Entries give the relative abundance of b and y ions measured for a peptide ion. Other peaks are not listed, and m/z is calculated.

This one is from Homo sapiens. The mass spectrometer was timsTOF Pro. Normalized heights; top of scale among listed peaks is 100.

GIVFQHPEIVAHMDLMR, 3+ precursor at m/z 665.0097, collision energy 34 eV
665.311; 100% = y5
486.741; 91% = y8++
911.958; 75% = y15++
401.689; 64% = y6++
419.243; 59% = y3
545.308; 55% = b5
1021.547; 46% = b9
788.890; 43% = y13++
534.270; 38% = y4
270.181; 38% = b3
543.283; 36% = y9++
862.424; 34% = y14++
656.331; 33% = y11++
724.860; 33% = y12++
873.407; 32% = y7
972.475; 30% = y8
1120.615; 30% = b10
682.367; 27% = b6
844.435; 24% = b15++
908.462; 24% = b8
802.370; 24% = y6
1214.602; 22% = y10
1448.714; 22% = y12
1085.559; 21% = y9
1311.655; 20% = y11
607.805; 18% = y10++
437.207; 11% = y7++

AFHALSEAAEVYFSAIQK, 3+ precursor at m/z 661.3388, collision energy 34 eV
756.367; 100% = b7
546.325; 97% = y5
449.725; 86% = b9++
693.393; 81% = y6
898.442; 77% = b9
1027.484; 77% = b10
856.456; 57% = y7
827.405; 52% = b8

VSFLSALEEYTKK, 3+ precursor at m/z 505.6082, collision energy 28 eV
534.782; 100% = y9++
455.748; 78% = y7++
591.324; 68% = y10++
1181.641; 64% = y10
539.319; 62% = y4
376.255; 58% = y3
668.361; 47% = y5
910.488; 43% = y7
708.374; 41% = y12++
797.404; 39% = y6
1068.557; 36% = y9
981.525; 32% = y8

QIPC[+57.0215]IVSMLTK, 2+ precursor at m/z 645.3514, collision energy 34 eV
791.470; 100% = y7
579.317; 50% = y5
1048.553; 49% = y9
242.150; 45% = b2
678.385; 42% = y6
492.285; 38% = y4
612.317; 28% = b5

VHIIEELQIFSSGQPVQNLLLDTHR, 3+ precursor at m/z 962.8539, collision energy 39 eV
653.367; 100% = y11++
237.135; 74% = b2
834.472; 67% = b7
1325.714; 63% = y23++
721.388; 60% = b6
350.219; 60% = b3
1123.613; 58% = b20++
528.253; 57% = y4
413.226; 53% = y3
463.303; 49% = b4
1269.172; 49% = y22++
1148.108; 47% = y20++
1109.606; 41% = y9
962.531; 34% = b8
754.421; 27% = y6
592.345; 21% = b5
1075.615; 15% = b9
981.548; 6% = y8

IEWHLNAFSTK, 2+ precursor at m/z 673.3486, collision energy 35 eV
917.484; 100% = y8
667.341; 88% = y6
780.425; 82% = y7
1103.563; 74% = y9
793.399; 57% = b6
566.272; 40% = b4
553.298; 40% = y5
482.261; 37% = y4
679.356; 36% = b5
335.193; 28% = y3
429.213; 28% = b3
1232.606; 28% = y10
1098.537; 12% = b9
864.436; 10% = b7
1011.505; 5% = b8

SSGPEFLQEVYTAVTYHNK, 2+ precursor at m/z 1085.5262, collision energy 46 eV
605.257; 100% = b6
718.341; 100% = b7
561.278; 89% = y4
846.399; 86% = b8
1096.542; 84% = y9
1452.712; 73% = y12
398.215; 61% = y3
662.326; 57% = y5
1324.653; 34% = y11

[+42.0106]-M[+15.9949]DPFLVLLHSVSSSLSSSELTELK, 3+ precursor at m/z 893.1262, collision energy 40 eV
490.287; 100% = y4
819.446; 99% = y7
902.470; 97% = y17++
1367.690; 91% = y13
1187.149; 88% = y22++
640.833; 84% = y12++
603.371; 78% = y5
845.928; 78% = y16++
662.285; 76% = b5
1106.594; 75% = y10
305.080; 71% = b2
993.510; 66% = y9
1244.663; 63% = y23++
761.354; 62% = b6
906.478; 58% = y8
1008.547; 58% = y19++
959.012; 53% = y18++
732.414; 52% = y6
549.201; 41% = b4
1193.626; 29% = y11

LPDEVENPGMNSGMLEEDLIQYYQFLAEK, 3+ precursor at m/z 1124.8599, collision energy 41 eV
1189.589; 100% = y9
1288.606; 81% = y22++
460.277; 81% = y4
765.896; 72% = y12++
1196.525; 68% = b11
797.368; 57% = b7
1283.557; 56% = b12
735.404; 53% = y6
1345.627; 50% = y23++
683.325; 49% = b6
1302.673; 48% = y10
1061.530; 48% = y8
898.467; 46% = y7
347.193; 45% = y3
1471.619; 44% = b14
554.282; 43% = b5
1082.482; 42% = b10
951.442; 42% = b9
607.345; 38% = y5
1415.757; 26% = y11
1584.703; 18% = b15
830.417; 8% = y13++

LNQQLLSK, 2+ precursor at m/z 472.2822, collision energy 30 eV
484.251; 100% = b4
830.473; 88% = y7
356.193; 83% = b3
588.372; 76% = y5
460.313; 67% = y4
716.430; 65% = y6
234.145; 56% = y2
228.134; 52% = b2
347.229; 49% = y3

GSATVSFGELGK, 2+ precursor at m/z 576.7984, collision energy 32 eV
737.383; 100% = y7
707.336; 99% = b8
836.451; 81% = y8
937.499; 67% = y9
503.282; 56% = y5